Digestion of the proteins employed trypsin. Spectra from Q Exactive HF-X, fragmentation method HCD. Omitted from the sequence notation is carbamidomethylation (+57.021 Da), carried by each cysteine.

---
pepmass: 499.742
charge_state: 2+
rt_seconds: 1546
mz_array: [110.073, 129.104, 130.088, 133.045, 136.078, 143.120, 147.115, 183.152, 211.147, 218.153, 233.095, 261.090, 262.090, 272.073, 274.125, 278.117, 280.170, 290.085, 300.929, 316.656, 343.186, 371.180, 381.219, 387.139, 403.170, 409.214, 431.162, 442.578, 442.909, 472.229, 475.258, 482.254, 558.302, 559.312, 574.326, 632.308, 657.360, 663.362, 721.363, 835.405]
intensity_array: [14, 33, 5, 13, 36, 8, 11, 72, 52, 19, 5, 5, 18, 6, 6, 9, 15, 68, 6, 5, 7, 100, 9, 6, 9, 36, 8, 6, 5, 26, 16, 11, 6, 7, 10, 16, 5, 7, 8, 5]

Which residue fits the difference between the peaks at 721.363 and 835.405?
Here the gap is 114.042, a match for asparagine (N) with its residue mass of 114.043.

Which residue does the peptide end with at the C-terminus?
Lysine, written K.

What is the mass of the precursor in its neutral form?
Using (m/z − 1.00728) × 2, the mass is 997.469 Da.

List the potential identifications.
YNM[Oxidation]VAADAK (0.99)

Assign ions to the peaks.
129.10: y1-18 | 130.09: y1-17 | 136.08: imm. Y | 147.12: y1 | 218.15: y2 | 261.09: b2-17 | 278.12: b2 | 475.26: y5 | 574.33: y6 | 721.36: y7 | 835.41: y8

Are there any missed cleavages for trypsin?
No missed sites.

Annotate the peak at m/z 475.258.
For m/z 475.258, the assignment is y5: the last 5 residues (AADAK), charge 1+.

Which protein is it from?
Putative promiscuous peptidase/deacylase (BTBSAS_100030, A0A2X0S351, Brochothrix thermosphacta), residues 218 to 226 (shared; other genes: 1).